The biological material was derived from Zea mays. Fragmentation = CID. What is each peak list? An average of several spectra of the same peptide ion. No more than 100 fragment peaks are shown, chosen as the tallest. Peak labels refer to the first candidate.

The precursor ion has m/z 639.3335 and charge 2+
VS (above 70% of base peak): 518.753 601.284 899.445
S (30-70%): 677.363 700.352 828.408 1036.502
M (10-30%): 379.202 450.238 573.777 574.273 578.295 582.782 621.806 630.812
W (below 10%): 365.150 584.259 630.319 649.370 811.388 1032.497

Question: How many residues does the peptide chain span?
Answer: Length: 11 residues.

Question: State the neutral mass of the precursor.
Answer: 1276.652 Da, which is the difference m/z − 1.00728 multiplied by 2.

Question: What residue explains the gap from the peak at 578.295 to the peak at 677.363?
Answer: The interval measures 99.068 and matches valine (V), residue mass 99.068.

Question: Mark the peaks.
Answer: {"601.284": "y5", "700.352": "y6 +V", "828.408": "y7 +Q", "899.445": "y8 +A", "1036.502": "y9 +H", "518.753": "y9^2", "582.782": "y10^2 +Q", "379.202": "b3 +LQH", "450.238": "b4 +A", "578.295": "b5 +Q", "677.363": "b6 +V", "1032.497": "b9 +PEE", "584.259": "y5-NH3", "811.388": "y7-NH3", "573.777": "y10-H2O^2", "574.273": "y10-NH3^2", "649.370": "a6", "630.319": "precursor-H2O^2", "630.812": "precursor-NH3^2"}

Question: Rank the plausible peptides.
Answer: LQHAQVPEEAR - 0.99

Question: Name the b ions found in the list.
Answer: b3, b4, b5, b6 and b9.

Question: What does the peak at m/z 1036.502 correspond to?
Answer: What appears at m/z 1036.502 is y9, namely the last 9 residues (HAQVPEEAR), charge 1+.

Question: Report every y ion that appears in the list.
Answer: y5, y6, y7, y8, y9 and y10.